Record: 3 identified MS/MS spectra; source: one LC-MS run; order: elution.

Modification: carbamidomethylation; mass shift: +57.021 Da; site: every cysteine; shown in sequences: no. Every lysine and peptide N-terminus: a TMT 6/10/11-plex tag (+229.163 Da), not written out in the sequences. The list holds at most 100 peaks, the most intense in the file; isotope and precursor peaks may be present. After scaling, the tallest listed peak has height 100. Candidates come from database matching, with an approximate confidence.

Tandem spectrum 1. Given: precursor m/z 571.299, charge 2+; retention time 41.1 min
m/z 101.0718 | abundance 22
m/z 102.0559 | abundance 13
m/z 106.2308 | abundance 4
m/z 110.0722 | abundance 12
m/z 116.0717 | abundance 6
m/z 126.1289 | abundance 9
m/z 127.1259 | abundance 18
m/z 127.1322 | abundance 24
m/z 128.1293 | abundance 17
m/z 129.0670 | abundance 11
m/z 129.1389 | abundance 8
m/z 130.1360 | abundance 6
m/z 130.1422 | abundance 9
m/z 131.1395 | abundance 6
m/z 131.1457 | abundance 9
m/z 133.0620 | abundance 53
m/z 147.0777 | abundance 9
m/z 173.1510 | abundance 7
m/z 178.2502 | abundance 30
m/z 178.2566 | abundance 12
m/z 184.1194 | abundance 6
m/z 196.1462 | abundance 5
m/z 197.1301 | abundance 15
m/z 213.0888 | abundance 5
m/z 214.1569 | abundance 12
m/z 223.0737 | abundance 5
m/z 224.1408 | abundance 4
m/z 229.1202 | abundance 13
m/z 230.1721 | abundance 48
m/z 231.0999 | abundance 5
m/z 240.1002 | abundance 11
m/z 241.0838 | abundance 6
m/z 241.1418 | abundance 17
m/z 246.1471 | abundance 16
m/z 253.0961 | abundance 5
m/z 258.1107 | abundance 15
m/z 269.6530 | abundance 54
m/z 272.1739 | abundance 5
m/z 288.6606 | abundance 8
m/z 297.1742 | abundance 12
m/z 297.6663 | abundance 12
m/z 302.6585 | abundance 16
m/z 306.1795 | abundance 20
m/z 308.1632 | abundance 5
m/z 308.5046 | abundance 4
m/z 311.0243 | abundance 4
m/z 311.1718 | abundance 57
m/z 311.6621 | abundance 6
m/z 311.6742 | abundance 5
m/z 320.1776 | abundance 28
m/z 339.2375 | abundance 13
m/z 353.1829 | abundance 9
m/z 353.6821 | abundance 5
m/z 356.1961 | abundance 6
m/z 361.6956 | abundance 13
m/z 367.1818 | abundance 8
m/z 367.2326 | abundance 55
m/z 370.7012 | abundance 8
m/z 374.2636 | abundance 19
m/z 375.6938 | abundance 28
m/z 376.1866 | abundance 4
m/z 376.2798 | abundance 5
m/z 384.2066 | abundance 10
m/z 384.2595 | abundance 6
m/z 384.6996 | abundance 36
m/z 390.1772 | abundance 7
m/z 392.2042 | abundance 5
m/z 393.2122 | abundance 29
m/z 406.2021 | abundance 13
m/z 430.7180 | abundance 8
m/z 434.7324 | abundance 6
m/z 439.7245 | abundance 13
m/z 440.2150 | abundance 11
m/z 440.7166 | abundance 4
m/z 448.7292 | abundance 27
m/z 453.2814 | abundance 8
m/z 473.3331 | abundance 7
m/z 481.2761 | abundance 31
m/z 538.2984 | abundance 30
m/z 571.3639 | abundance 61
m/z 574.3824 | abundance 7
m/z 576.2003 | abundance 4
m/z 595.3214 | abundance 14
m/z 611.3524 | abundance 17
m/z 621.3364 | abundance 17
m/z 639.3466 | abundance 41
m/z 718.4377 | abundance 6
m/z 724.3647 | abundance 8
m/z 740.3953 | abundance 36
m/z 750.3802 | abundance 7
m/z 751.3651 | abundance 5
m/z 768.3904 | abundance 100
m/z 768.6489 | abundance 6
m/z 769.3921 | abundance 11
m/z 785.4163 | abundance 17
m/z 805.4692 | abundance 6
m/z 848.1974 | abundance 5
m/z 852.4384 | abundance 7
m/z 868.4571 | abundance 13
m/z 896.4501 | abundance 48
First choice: HNGTEQLN, probability 99%
Calculated mass: 1140.5726 Da
Cleavage: one end was not made by the enzyme
Assignments: 101.0718 = Q immonium, 102.0559 = E immonium, 110.0722 = H immonium, 126.1289 = tag reporter, 127.1259 = tag reporter, 127.1322 = tag reporter, 128.1293 = tag reporter, 129.1389 = tag reporter, 130.1360 = tag reporter, 130.1422 = tag reporter, 131.1395 = tag reporter, 131.1457 = tag reporter, 133.0620 = y_1, 213.0888 = internal TE-H2O, 229.1202 = y_2-NH3, 230.1721 = tag ion, 231.0999 = internal TE, 240.1002 = internal EQ-H2O, 246.1471 = y_2, 258.1107 = internal EQ, 311.1718 = b_4-H2O++, 311.6621 = b_4-NH3++, 311.6742 = b_4-H2O++ isotope, 320.1776 = b_4++, 339.2375 = a_1, 356.1961 = y_3-H2O, 367.2326 = b_1, 375.6938 = b_5-H2O++, 376.1866 = b_5-NH3++, 384.6996 = b_5++, 439.7245 = b_6-H2O++, 440.2150 = b_6-NH3++, 440.7166 = b_6-NH3++ isotope, 448.7292 = b_6++, 453.2814 = a_2, 481.2761 = b_2, 538.2984 = b_3, 611.3524 = a_4, 621.3364 = b_4-H2O, 639.3466 = b_4, 740.3953 = a_5, 750.3802 = b_5-H2O, 751.3651 = b_5-NH3, 768.3904 = b_5, 769.3921 = b_5 isotope, 868.4571 = a_6, 896.4501 = b_6

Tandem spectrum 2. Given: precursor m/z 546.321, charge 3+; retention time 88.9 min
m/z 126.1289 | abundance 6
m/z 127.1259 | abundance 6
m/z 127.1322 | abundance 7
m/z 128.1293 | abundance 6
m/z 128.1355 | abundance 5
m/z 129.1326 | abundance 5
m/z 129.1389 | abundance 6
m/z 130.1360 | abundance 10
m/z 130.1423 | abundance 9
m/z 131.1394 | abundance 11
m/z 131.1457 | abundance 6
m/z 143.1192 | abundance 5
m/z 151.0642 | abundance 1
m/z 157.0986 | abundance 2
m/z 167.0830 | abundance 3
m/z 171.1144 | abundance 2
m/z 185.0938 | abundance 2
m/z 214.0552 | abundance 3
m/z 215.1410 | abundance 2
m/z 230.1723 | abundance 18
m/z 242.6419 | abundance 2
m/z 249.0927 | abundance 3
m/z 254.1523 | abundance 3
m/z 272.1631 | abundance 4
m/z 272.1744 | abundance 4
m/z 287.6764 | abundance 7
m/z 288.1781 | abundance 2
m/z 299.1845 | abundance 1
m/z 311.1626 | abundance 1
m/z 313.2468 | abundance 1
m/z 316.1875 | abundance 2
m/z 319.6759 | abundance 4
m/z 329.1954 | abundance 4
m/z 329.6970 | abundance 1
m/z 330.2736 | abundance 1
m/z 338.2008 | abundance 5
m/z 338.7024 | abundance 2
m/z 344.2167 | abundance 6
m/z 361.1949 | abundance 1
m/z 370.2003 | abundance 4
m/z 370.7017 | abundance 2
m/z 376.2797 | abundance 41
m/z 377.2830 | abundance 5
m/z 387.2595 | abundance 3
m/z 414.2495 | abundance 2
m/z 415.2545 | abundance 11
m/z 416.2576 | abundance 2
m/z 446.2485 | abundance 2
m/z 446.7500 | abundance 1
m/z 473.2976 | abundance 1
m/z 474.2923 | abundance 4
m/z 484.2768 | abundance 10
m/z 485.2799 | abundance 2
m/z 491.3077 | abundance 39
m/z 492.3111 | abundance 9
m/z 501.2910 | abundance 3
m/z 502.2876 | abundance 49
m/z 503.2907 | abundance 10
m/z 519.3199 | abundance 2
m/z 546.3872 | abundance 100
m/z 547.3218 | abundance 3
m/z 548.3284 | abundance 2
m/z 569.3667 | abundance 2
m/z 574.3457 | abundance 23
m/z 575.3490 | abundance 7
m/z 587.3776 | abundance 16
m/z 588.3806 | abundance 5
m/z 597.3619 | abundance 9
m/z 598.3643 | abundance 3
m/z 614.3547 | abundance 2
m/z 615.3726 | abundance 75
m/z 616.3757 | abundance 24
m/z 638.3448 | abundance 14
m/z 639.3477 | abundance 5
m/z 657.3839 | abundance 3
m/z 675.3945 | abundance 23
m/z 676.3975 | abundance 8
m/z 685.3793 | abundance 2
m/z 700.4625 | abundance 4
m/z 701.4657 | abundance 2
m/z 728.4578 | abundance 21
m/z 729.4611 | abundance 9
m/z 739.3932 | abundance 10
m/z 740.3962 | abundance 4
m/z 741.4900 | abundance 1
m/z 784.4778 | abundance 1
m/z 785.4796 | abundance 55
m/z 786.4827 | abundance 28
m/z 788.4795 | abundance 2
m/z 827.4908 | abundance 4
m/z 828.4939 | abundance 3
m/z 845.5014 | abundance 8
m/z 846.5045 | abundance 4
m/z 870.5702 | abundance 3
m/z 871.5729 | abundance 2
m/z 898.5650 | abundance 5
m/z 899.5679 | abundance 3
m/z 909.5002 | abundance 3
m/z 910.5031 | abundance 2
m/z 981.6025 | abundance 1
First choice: NASLIGLTM(ox)DK, probability 99%
Calculated mass: 1635.9271 Da
Cleavage: one end was not made by the enzyme
Assignments: 126.1289 = tag reporter, 127.1259 = tag reporter, 127.1322 = tag reporter, 128.1293 = tag reporter, 128.1355 = tag reporter, 129.1326 = tag reporter, 129.1389 = tag reporter, 130.1360 = tag reporter, 130.1423 = tag reporter, 131.1394 = tag reporter, 131.1457 = tag reporter, 143.1192 = internal IG-CO, 171.1144 = internal IG, 215.1410 = internal LT, 230.1723 = tag ion, 249.0927 = internal TM(ox), 254.1523 = internal ASL-H2O, 272.1631 = internal ASL, 287.6764 = y_3-CH4SO++, 288.1781 = y_3-CH4SO++ isotope, 311.1626 = y_3-NH3++, 319.6759 = y_3++, 338.2008 = y_4-CH4SO++, 338.7024 = y_4-CH4SO++ isotope, 344.2167 = b_1, 361.1949 = y_4-H2O++, 370.2003 = y_4++, 370.7017 = y_4++ isotope, 376.2797 = y_1, 377.2830 = y_1 isotope, 387.2595 = a_2, 415.2545 = b_2, 416.2576 = b_2 isotope, 446.2485 = y_6-H2O++, 446.7500 = y_6-H2O++ isotope, 473.2976 = y_2-H2O, 474.2923 = a_3, 484.2768 = b_3-H2O, 485.2799 = b_3-H2O isotope, 491.3077 = y_2, 492.3111 = y_2 isotope, 502.2876 = b_3, 503.2907 = b_3 isotope, 574.3457 = y_3-CH4SO, 575.3490 = y_3-CH4SO isotope, 587.3776 = a_4, 588.3806 = a_4 isotope, 597.3619 = b_4-H2O, 598.3643 = b_4-H2O isotope, 615.3726 = b_4, 616.3757 = b_4 isotope, 638.3448 = y_3, 639.3477 = y_3 isotope, 675.3945 = y_4-CH4SO, 676.3975 = y_4-CH4SO isotope, 700.4625 = a_5, 701.4657 = a_5 isotope, 728.4578 = b_5, 729.4611 = b_5 isotope, 739.3932 = y_4, 740.3962 = y_4 isotope, 785.4796 = b_6, 786.4827 = b_6 isotope, 788.4795 = y_5-CH4SO, 845.5014 = y_6-CH4SO, 846.5045 = y_6-CH4SO isotope, 870.5702 = a_7, 871.5729 = a_7 isotope, 898.5650 = b_7, 899.5679 = b_7 isotope, 909.5002 = y_6, 910.5031 = y_6 isotope, 981.6025 = b_8-H2O

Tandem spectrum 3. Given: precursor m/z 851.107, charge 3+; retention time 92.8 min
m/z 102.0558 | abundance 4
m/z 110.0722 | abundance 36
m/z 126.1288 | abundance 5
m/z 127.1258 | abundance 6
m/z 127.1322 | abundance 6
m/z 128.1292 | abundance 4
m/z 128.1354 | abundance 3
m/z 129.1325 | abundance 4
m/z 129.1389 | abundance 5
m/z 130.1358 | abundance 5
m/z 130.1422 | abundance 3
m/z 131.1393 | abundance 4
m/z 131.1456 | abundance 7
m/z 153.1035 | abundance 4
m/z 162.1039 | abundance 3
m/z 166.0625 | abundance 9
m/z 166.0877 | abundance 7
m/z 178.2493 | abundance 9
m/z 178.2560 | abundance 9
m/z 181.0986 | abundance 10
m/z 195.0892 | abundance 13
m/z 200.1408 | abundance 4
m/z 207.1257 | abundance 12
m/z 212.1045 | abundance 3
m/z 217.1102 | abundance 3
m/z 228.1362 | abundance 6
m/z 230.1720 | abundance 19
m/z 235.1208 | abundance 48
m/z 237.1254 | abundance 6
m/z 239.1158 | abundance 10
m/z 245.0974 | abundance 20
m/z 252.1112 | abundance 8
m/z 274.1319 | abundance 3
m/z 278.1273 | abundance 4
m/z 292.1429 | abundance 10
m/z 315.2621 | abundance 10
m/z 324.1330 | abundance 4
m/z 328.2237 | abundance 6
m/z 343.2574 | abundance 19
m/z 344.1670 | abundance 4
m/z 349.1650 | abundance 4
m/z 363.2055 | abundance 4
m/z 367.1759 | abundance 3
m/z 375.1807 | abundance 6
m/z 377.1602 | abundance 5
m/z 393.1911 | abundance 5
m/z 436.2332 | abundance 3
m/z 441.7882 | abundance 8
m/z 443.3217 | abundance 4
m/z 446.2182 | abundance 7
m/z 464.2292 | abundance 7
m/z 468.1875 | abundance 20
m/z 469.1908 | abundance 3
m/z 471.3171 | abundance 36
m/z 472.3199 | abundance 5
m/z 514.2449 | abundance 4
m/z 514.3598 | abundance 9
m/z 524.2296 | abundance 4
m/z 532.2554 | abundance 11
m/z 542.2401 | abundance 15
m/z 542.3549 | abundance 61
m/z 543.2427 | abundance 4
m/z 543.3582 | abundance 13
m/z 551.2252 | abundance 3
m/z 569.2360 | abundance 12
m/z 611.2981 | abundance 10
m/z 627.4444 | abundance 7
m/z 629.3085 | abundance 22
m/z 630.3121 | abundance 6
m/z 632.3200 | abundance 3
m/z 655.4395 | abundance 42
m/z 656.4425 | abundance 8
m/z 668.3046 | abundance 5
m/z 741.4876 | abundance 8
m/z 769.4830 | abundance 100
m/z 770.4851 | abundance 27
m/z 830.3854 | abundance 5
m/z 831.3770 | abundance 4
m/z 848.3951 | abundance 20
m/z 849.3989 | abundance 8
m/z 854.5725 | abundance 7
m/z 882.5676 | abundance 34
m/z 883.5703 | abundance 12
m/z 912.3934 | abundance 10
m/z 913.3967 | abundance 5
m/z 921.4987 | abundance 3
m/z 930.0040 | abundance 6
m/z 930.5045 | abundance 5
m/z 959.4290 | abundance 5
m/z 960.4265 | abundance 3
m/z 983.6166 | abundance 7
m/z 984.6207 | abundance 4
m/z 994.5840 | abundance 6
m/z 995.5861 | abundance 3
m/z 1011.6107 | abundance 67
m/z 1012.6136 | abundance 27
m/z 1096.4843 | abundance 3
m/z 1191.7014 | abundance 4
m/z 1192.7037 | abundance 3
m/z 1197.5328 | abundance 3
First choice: IQALNLEPM(ox)VTHNTDPHGTAF, probability 98%
Calculated mass: 2550.2740 Da
Cleavage: one end was not made by the enzyme
Assignments: 102.0558 = E immonium, 110.0722 = H immonium, 126.1288 = tag reporter, 127.1258 = tag reporter, 127.1322 = tag reporter, 128.1292 = tag reporter, 128.1354 = tag reporter, 129.1325 = tag reporter, 129.1389 = tag reporter, 130.1358 = tag reporter, 130.1422 = tag reporter, 131.1393 = tag reporter, 131.1456 = tag reporter, 166.0877 = y_1, 195.0892 = internal HG, 200.1408 = internal LN-CO, 207.1257 = internal PH-CO, 228.1362 = internal LN, 230.1720 = tag ion, 235.1208 = internal PH, 237.1254 = y_2, 239.1158 = internal TH, 245.0974 = internal PM(ox), 252.1112 = internal HN, 292.1429 = internal PHG, 315.2621 = a_1, 343.2574 = b_1, 344.1670 = internal PM(ox)V, 367.1759 = internal HGTA, 393.1911 = internal PHGT, 443.3217 = a_2, 464.2292 = internal PHGTA, 468.1875 = internal HNTD, 469.1908 = internal HNTD isotope, 471.3171 = b_2, 472.3199 = b_2 isotope, 514.2449 = y_5-H2O, 514.3598 = a_3, 532.2554 = y_5, 542.3549 = b_3, 543.3582 = b_3 isotope, 611.2981 = y_6-H2O, 627.4444 = a_4, 629.3085 = y_6, 630.3121 = y_6 isotope, 655.4395 = b_4, 656.4425 = b_4 isotope, 741.4876 = a_5, 769.4830 = b_5, 770.4851 = b_5 isotope, 854.5725 = a_6, 882.5676 = b_6, 883.5703 = b_6 isotope, 959.4290 = y_9, 960.4265 = y_9 isotope, 983.6166 = a_7, 984.6207 = a_7 isotope, 994.5840 = b_7-NH3, 995.5861 = b_7-NH3 isotope, 1011.6107 = b_7, 1012.6136 = b_7 isotope, 1096.4843 = y_10, 1191.7014 = b_9-CH4SO, 1192.7037 = b_9-CH4SO isotope, 1197.5328 = y_11

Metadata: Organism(s): Desulfitobacterium hafniense DCB-2. Proteolytic enzyme: trypsin. Instrument: Orbitrap Fusion Lumos, HCD.